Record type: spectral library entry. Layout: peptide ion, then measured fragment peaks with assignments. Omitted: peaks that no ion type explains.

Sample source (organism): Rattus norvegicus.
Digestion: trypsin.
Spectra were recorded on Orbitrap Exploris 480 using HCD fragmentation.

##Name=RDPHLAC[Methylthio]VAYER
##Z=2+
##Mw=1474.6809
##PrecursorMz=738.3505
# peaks
112.087 [6] "R-NH3 immonium"
136.075 [4] "Y immonium"
157.108 [10] "y1-H2O"
175.119 [42] "y1"
255.108 [9] "b2-NH3"
272.135 [100] "b2"
420.186 [6] "b7++"
469.718 [4] "b8++"
505.239 [12] "b9++"
538.267 [4] "y4"
554.254 [6] "y9++"
602.784 [14] "y10++"
651.292 [5] "b11++"
729.347 [10] "parent-H2O++"
729.835 [74] "parent-NH3++"
857.360 [9] "y7"
970.446 [10] "y8"
1009.478 [8] "b9"
1187.533 [6] "y10-NH3"
1204.561 [91] "y10"
1273.586 [7] "a11"
1284.538 [4] "b11-NH3"
1301.576 [19] "b11"
1319.593 [14] "y11"
$$$$
How sure: very high, 99%

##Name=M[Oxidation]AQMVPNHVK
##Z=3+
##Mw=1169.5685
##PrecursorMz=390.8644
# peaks
110.071 [100] "H immonium"
129.102 [41] "y1-H2O"
130.086 [17] "y1-NH3"
147.113 [31] "y1"
191.085 [10] "a2"
219.081 [11] "b2"
283.142 [13] "b3-CH4SO"
297.672 [29] "y5++"
347.138 [62] "b3"
349.164 [20] "int. PNH"
383.242 [15] "y3"
414.179 [24] "b4-CH4SO"
448.230 [18] "int. VPNH"
478.177 [20] "b4"
497.284 [12] "y4"
577.310 [14] "y5-NH3"
594.335 [75] "y5"
$$$$
How sure: high, 95%

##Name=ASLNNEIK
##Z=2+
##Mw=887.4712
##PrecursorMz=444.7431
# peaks
129.102 [88] "y1-H2O"
130.086 [30] "y1-NH3"
131.081 [44] "a2"
147.113 [58] "y1"
159.076 [33] "b2"
173.128 [39] "int. SL-CO"
201.123 [17] "int. SL"
228.134 [5] "int. LN"
229.093 [10] "int. NN"
244.165 [86] "a3"
254.150 [11] "b3-H2O"
260.197 [21] "y2"
358.134 [13] "int. NNE"
365.709 [10] "y6++"
471.219 [18] "int. LNNE"
503.284 [18] "y4"
600.297 [17] "y5-NH3"
617.326 [100] "y5"
713.380 [6] "y6-NH3"
730.409 [70] "y6"
817.441 [46] "y7"
$$$$
How sure: very high, 99%